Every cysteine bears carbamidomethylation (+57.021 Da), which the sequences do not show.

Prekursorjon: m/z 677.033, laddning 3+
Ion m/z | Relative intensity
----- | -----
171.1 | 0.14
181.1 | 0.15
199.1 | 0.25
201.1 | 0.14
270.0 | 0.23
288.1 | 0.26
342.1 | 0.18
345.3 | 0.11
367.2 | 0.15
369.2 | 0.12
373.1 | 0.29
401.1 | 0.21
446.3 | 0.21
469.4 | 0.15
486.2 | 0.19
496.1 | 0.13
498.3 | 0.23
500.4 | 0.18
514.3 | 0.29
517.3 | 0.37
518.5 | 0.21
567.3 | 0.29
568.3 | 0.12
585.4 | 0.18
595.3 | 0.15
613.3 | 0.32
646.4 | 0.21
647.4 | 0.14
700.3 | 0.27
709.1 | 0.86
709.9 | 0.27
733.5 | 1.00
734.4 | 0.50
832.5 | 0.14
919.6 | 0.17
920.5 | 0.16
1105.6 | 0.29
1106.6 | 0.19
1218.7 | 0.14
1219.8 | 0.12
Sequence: ATDILVPTLGESVSEATIGR
Confidence: confident
Close rivals: nothing close
Intensity explained: 64%
Bond coverage: 13 of 19
Labelled peaks:
  201.1 b4^2
  288.1 b3
  345.3 y3
  367.2 y7^2
  401.1 b4
  446.3 y4
  500.4 y5-NH3
  514.3 b5
  517.3 y5
  585.4 a6
  595.3 b6-H2O
  613.3 b6
  646.4 y6
  709.1 y14^2
  733.5 y7
  734.4 y7 iso1
  832.5 y8
  919.6 y9
  1105.6 y11
  1106.6 y11 iso1
  1218.7 y12
  1219.8 y12 iso1

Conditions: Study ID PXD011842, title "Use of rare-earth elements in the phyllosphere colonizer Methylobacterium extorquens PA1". The material is from Methylorubrum extorquens PA1. Conditions of this sample: strain: PA1; material: bacterial cells. The digestion used trypsin. Run on Orbitrap Fusion, fragmented with HCD. Expect fragment mass errors of up to 0.5 m/z.